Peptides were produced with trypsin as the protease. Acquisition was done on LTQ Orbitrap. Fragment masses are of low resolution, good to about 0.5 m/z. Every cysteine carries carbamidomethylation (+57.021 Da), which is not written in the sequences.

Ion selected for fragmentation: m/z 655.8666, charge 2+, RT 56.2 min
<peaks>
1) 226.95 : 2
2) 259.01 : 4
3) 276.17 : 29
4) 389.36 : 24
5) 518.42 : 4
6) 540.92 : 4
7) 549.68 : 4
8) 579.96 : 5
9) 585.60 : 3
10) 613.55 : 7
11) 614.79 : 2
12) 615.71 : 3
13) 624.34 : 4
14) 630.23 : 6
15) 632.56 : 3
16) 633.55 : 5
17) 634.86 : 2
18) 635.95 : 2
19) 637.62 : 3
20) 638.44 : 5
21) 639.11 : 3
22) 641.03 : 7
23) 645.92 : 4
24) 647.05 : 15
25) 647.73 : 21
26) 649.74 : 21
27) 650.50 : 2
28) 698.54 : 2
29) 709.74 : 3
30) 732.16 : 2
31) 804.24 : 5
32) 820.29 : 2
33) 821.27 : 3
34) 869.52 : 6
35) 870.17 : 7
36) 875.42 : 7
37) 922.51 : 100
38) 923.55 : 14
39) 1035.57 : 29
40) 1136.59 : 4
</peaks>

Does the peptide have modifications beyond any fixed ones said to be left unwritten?
Nope.

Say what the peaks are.
ion	m/z
y7	922.51
y8	1035.57
y8++	518.42
b2	276.17
b3	389.36
b6	698.54
b9	1136.59
b2-NH3	259.01
p-H2O++	647.05
p-NH3++	647.73
y7 isotope	923.55

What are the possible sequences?
FQIPVIQFYR
Probability correct: 98%
Other possibilities: nothing close

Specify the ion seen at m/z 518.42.
The signal at m/z 518.42 corresponds to y8++, namely the last 8 residues (IPVIQFYR), charge 2+.

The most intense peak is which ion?
What appears at m/z 922.51 is y7, namely the last 7 residues (PVIQFYR), charge 1+.

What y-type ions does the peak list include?
y7 and y8.